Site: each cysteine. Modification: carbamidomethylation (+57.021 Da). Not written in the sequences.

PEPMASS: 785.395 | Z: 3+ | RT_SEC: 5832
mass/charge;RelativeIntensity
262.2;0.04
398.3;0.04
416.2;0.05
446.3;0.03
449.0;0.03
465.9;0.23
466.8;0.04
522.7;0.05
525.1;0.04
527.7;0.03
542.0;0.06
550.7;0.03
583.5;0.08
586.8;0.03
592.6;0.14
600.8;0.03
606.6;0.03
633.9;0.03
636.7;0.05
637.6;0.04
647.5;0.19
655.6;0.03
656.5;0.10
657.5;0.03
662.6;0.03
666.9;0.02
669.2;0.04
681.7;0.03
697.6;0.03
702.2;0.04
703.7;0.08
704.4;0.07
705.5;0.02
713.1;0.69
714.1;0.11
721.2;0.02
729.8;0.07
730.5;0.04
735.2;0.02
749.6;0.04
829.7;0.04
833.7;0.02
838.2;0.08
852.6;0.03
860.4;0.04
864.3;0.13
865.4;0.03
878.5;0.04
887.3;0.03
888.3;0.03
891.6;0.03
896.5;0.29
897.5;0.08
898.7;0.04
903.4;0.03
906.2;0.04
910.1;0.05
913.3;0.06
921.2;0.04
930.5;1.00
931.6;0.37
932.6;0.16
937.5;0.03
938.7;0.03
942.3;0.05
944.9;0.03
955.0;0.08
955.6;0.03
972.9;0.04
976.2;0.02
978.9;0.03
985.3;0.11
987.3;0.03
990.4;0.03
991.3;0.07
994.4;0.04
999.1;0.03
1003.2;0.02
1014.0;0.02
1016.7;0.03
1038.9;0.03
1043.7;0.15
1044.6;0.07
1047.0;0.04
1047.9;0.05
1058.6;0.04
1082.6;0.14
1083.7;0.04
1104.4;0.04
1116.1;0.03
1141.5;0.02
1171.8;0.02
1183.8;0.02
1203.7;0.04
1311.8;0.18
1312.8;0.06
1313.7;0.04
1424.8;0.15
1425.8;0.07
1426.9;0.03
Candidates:
  [Formyl]-SITCIHGVWTQLPQCVAIDK (70%)
  S[Formyl]ITCIHGVWTQLPQCVAIDK (10%)
  SIT[Formyl]CIHGVWTQLPQCVAIDK (5%)
Protein: Complement factor H (CFH, P08603)
Location: 730-749
Species: Homo sapiens
Neutral mass: 2353.163 Da
Identified fragments (top candidate):
262.2	y2
446.3	y4
465.9	y8(2+)
583.5	b10-18(2+)
592.6	b10(2+)
647.5	b11-18(2+)
656.5	b11(2+)
713.1	b12(2+)
878.5	b8-18
896.5	b8
897.5	b8 13C
930.5	y8
931.6	y8 13C
1043.7	y9
1044.6	y9 13C
1082.6	b9
1083.7	b9 13C
1171.8	y10
1311.8	b11
1312.8	b11 13C
1424.8	b12
1425.8	b12 13C

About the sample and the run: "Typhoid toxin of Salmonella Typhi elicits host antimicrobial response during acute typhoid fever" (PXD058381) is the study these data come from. The biological material was derived from Homo sapiens. Sample details: material: blood plasma, immunodepleted of 14 abundant proteins. The digesting enzyme was trypsin. Setup: LTQ Orbitrap Elite, CID. Fragment tolerance: 0.5 m/z.